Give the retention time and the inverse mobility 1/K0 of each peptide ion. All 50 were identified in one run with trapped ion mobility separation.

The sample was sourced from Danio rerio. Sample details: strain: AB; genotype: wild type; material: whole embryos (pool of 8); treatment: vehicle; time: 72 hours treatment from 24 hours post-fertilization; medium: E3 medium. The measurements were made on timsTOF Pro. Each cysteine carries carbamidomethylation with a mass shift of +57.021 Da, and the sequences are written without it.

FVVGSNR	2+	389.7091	24.0	0.721
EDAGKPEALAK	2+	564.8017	20.5	0.885
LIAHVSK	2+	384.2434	20.4	0.741
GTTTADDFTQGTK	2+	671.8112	49.5	0.909
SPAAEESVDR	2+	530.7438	19.4	0.795
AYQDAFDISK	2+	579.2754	57.6	0.865
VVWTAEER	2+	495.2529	59.5	0.795
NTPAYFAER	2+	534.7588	55.7	0.831
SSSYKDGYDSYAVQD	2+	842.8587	49.9	1.020
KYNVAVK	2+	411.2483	20.4	0.736
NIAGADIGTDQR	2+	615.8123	50.9	0.910
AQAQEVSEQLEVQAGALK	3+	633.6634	57.7	0.864
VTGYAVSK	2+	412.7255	21.3	0.741
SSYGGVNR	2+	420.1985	18.1	0.737
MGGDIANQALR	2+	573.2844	55.8	0.838
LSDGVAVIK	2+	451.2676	61.2	0.781
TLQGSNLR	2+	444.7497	21.8	0.764
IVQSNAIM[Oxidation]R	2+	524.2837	50.0	0.843
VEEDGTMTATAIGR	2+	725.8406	52.3	0.948
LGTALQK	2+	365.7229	22.3	0.698
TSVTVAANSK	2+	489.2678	20.5	0.789
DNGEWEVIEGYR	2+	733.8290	62.0	0.942
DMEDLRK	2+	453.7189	21.2	0.775
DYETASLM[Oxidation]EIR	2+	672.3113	53.5	0.920
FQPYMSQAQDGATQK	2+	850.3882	52.4	1.031
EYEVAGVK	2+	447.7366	16.2	0.764
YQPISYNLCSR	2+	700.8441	59.0	0.943
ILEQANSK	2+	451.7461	19.4	0.752
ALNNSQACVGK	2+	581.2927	20.4	0.842
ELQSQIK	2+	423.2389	21.7	0.754
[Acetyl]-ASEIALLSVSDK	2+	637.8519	59.1	0.942
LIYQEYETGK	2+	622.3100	55.4	0.886
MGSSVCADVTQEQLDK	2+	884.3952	51.9	1.051
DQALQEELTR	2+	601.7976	52.0	0.878
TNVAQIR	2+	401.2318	22.4	0.736
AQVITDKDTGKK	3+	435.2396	17.3	0.705
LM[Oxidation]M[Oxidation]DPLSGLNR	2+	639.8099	61.6	0.896
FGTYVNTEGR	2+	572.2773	53.3	0.865
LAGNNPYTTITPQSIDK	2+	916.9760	58.8	1.099
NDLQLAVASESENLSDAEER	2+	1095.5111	61.5	1.179
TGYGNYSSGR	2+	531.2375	20.7	0.815
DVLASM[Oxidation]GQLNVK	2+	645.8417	53.2	0.927
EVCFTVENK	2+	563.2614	54.6	0.842
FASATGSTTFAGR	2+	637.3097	53.3	0.903
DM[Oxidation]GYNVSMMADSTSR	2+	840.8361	52.0	1.016
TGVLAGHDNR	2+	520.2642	19.1	0.822
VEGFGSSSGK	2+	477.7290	21.6	0.794
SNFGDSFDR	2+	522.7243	53.9	0.818
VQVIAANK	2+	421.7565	23.3	0.750
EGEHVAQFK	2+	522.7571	22.0	0.829